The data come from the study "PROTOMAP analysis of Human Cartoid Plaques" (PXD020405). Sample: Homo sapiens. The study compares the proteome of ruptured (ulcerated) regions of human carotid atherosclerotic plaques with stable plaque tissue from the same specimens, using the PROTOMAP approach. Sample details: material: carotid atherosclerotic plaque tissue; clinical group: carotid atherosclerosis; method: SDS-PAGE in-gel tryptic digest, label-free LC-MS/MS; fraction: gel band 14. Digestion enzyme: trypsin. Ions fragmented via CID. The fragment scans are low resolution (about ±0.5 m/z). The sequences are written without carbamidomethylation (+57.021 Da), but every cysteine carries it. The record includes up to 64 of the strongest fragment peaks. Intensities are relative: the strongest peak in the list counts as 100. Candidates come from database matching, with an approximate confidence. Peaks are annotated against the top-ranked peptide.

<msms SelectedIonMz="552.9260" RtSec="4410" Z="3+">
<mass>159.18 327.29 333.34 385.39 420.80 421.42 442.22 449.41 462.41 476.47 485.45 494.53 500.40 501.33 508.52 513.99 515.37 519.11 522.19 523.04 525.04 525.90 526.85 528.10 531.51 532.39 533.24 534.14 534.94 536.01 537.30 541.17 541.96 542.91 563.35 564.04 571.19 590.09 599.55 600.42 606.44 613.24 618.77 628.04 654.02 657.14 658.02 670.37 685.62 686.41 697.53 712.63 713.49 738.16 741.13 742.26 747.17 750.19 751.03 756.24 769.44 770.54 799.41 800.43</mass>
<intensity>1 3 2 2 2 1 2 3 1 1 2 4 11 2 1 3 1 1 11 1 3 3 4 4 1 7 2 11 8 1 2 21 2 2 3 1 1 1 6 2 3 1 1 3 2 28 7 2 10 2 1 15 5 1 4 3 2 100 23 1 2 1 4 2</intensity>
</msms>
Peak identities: -
Top candidate: none found
Precursor neutral mass: 1655.756 Da